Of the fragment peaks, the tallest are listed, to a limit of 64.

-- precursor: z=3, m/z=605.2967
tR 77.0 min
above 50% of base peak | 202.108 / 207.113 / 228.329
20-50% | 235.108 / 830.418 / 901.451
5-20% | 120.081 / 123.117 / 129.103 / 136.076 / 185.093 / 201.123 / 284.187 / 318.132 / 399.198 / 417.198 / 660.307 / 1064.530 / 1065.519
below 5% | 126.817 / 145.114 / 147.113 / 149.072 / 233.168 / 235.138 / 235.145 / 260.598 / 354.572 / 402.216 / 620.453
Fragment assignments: 147.11 y1, 399.20 y3, 660.31 y5, 830.42 y7, 901.45 y8, 1064.53 y9, 235.11 b2, 129.10 y1-H2O, 207.11 a2, 201.12 int VT, 318.13 int TTD, 417.20 int VTTD, 120.08 imm(F), 136.08 imm(Y)
Sequence: SFVTTDVYAGLNFHDK (fairly high, 90%)
PTMs: none | Precursor mass error: +0.0 ppm | Bonds covered: 7 of 15 | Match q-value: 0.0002 | Measured neutral mass: 1812.868 Da

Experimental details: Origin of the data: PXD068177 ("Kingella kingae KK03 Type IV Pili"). The origin of the sample is Kingella kingae PYKK081. Sample details: strain: KK03; genotype: wild type; material: purified type IV pili; medium: chocolate agar. Peptides were generated by digestion with trypsin. Instrument for these spectra: Orbitrap Exploris 480.